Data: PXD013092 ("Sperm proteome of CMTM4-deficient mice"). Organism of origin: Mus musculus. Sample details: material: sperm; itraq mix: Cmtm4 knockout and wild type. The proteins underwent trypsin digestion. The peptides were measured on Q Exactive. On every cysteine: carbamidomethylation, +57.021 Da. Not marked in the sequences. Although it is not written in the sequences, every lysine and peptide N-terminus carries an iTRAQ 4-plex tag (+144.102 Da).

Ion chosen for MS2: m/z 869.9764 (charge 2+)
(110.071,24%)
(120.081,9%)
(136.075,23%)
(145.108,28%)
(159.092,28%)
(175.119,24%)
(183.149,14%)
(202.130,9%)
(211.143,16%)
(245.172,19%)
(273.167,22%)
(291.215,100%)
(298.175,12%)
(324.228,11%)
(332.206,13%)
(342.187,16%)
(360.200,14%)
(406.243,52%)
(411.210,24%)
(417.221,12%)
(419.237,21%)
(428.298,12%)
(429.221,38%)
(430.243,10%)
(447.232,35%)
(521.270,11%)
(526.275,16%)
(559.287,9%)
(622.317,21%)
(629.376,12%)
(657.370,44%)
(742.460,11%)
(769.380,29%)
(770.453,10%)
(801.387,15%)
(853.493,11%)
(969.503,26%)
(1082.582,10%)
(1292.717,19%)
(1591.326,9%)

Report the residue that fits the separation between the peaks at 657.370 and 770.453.
The separation is 113.083, consistent with leucine or isoleucine (L/I) at residue mass 113.084.

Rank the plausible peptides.
GASSPLITVFTDDK - 99%

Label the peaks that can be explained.
imm F (120.081); whole tag (145.108); int(PL-CO) (183.149); b1 (202.130); int(PL) (211.143); a2 (245.172); b2 (273.167); y1 (291.215); int(SPL) (298.175); int(PLI) (324.228); a3 (332.206); b3-H2O (342.187); b3 (360.200); y2 (406.243); a4 (419.237); b4-H2O (429.221); b4 (447.232); y3 (521.270); b5-H2O (526.275); y4 (622.317); a6 (629.376); b6 (657.370); a7 (742.460); y5 (769.380); b7 (770.453); b8-H2O (853.493); y7 (969.503); y8 (1082.582); y10 (1292.717)

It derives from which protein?
BOS complex subunit NOMO1 (Nomo1, Q6GQT9), residues 814 to 827.

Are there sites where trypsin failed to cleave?
None present.

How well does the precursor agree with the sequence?
Theoretical m/z 869.9769; mass error -0.6 ppm.

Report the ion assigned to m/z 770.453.
The ion b7 gives the peak at m/z 770.453; it corresponds to the first 7 residues (GASSPLI), charge 1+.